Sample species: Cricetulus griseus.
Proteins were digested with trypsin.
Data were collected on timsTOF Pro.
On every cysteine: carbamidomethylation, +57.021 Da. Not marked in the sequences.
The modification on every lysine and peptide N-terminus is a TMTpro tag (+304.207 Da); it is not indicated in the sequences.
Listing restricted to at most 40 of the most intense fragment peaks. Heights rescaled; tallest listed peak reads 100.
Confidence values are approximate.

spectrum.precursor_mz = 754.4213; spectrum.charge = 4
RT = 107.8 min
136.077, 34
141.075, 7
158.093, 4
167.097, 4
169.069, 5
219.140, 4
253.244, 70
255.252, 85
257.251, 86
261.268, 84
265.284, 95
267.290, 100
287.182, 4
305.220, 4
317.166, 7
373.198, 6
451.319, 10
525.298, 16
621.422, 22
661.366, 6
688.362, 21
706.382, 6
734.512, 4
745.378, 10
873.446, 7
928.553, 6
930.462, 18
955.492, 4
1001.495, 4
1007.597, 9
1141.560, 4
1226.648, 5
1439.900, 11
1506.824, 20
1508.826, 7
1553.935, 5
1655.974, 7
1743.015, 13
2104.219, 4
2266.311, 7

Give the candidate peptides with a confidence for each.
1) YGYGQGAGTLSTDKGESLGIK (confidence 99%)

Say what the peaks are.
136.077 (imm. Y), 451.319 (y(1)+), 525.298 (b(2)+), 621.422 (y(3)+), 688.362 (b(3)+), 734.512 (y(4)+), 745.378 (b(4)+), 873.446 (b(5)+), 928.553 (y(12)++), 930.462 (b(6)+), 1001.495 (b(7)+), 1007.597 (y(7)+), 1141.560 (b(9)-H2O+), 1439.900 (y(8)+), 1655.974 (y(10)+), 1743.015 (y(11)+)

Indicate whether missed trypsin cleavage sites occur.
It contains 1, located after K14.